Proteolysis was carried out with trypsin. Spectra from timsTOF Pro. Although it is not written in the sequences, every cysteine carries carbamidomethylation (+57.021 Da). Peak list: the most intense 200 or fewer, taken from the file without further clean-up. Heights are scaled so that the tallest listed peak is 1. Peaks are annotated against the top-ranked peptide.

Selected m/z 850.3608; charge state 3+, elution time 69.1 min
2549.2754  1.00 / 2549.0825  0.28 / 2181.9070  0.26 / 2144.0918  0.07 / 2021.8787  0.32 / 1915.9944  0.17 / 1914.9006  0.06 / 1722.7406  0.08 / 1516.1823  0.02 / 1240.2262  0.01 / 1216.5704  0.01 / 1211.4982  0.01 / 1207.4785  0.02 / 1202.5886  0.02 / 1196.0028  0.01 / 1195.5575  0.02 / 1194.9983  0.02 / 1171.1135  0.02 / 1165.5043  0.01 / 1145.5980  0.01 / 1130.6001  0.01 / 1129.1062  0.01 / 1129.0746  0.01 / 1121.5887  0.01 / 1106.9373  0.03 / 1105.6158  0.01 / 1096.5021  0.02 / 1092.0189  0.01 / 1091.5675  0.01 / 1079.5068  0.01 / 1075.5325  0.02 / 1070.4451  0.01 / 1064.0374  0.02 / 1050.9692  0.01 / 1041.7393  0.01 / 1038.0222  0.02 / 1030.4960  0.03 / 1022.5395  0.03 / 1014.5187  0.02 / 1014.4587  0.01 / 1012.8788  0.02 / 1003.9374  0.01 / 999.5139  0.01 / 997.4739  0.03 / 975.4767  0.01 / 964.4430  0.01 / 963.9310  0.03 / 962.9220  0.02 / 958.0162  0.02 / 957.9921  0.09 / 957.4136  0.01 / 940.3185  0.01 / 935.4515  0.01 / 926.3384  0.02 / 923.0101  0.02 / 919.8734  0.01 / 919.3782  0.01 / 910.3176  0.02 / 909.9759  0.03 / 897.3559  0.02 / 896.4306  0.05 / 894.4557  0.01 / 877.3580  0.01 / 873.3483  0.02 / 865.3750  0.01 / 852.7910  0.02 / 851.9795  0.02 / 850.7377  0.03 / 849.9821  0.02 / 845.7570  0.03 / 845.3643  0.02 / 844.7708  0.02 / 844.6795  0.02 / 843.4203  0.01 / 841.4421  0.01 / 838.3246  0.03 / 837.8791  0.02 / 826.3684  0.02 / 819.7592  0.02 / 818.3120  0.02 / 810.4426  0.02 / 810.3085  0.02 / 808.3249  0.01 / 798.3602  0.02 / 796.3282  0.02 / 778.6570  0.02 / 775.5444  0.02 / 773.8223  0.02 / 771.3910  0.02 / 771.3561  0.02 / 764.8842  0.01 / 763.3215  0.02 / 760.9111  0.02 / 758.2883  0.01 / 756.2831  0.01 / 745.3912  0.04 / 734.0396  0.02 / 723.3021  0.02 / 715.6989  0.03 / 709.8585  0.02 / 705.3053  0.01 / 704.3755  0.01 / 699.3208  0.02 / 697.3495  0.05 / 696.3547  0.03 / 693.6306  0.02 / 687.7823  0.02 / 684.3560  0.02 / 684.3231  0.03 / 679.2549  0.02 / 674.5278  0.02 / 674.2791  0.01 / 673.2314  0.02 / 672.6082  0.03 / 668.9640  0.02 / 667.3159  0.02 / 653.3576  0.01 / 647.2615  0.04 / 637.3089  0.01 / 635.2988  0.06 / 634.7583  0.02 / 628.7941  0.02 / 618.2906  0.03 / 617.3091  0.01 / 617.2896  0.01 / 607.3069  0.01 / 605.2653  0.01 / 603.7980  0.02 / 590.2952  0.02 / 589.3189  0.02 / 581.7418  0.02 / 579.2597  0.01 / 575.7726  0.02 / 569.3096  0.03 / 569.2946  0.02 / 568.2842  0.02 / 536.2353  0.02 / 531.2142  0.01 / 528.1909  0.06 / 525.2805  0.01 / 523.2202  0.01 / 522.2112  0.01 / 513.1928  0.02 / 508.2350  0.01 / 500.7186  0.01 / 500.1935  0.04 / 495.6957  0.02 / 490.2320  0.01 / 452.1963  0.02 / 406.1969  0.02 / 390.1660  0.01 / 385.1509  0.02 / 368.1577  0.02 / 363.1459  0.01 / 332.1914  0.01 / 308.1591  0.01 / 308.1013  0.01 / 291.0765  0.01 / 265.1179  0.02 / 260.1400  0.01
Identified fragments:
y4 568.2842
y7 896.4306
y8 997.4739
y9++ 579.2597
y10++ 628.7941
y13++ 826.3684
y14 1722.7406
y16++ 962.9220
y17 2021.8787
y18 2181.9070
b3 368.1577
b4 528.1909
b6 756.2831
b11++ 647.2615
y3-NH3 452.1963
y8-H2O++ 490.2320
b12-H2O++ 687.7823
b14-H2O++ 818.3120
a4 500.1935
precursor-NH3+++ 844.6795
precursor 2549.0825
internal PMAAH 508.2350
Suggested sequence: YGFCPMAAHEEVCTVNDVMYR (99%)
Modifications: only the fixed ones; Chemical formula: C109H161N29O34S4; Error: -1.5 ppm; Share of listed intensity explained: 26%; Cleavages seen: 11 of 20; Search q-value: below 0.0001; Residues the ladder does not order: Y1-F3, H9-E11, V15-D17, V18-R21